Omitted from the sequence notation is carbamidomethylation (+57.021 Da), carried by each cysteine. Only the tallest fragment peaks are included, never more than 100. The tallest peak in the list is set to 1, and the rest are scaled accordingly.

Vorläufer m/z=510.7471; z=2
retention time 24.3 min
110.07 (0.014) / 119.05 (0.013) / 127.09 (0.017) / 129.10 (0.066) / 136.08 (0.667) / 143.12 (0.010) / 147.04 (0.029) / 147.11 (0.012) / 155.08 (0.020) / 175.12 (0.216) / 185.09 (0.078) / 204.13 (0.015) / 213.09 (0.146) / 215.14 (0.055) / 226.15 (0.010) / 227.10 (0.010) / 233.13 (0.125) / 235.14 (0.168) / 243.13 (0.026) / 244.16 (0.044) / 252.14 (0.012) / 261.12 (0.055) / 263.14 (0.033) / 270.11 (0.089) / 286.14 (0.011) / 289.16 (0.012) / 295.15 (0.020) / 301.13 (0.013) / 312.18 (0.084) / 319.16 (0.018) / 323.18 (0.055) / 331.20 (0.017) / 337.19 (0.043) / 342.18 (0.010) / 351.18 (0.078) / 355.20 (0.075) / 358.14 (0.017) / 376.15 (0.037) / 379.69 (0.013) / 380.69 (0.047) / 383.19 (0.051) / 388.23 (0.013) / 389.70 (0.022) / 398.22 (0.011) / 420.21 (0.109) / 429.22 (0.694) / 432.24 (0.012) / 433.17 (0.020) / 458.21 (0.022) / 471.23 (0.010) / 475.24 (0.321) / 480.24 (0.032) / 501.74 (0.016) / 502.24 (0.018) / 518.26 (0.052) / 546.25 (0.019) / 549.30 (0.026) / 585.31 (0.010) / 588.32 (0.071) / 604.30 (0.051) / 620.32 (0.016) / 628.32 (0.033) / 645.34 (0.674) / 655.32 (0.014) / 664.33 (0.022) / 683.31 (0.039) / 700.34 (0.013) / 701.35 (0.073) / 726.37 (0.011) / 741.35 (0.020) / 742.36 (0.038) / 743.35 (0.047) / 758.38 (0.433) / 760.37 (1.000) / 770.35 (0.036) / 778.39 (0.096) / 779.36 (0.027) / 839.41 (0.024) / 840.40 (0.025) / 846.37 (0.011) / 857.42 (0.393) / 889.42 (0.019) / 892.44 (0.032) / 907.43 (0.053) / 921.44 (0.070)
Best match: YPDGIYHR (almost certain)
Modified residues: none
Backbone bonds with an ion: 7 of 7
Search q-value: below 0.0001
Peak annotations:
| m/z | ion |
|---|---|
| 175.12 | y1 |
| 312.18 | y2 |
| 475.24 | y3 |
| 588.32 | y4 |
| 645.34 | y5 |
| 323.18 | y5(2+) |
| 760.37 | y6 |
| 380.69 | y6(2+) |
| 857.42 | y7 |
| 429.22 | y7(2+) |
| 261.12 | b2 |
| 376.15 | b3 |
| 433.17 | b4 |
| 546.25 | b5 |
| 846.37 | b7 |
| 295.15 | y2-NH3 |
| 458.21 | y3-NH3 |
| 628.32 | y5-NH3 |
| 742.36 | y6-H2O |
| 743.35 | y6-NH3 |
| 839.41 | y7-H2O |
| 840.40 | y7-NH3 |
| 420.21 | y7-H2O(2+) |
| 358.14 | b3-H2O |
| 233.13 | a2 |
| 518.26 | a5 |
| 501.74 | parent-H2O(2+) |
| 502.24 | parent-NH3(2+) |
| 185.09 | int PD-CO |
| 213.09 | int PD |
| 270.11 | int PDG |
| 286.14 | int DGI |
| 301.13 | int YH |
| 383.19 | int PDGI |
| 471.23 | int GIYH |
| 683.31 | int PDGIYH |
| 110.07 | immonium H |
| 136.08 | immonium Y |

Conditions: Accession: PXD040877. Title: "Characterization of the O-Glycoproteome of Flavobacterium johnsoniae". Source species: Flavobacterium johnsoniae UW101. Experimental condition: strain: UW101; extract: SDS-PAGE gel bands, trypsin digest. Enzyme used for proteolysis: trypsin. Data were collected on Orbitrap Fusion Lumos.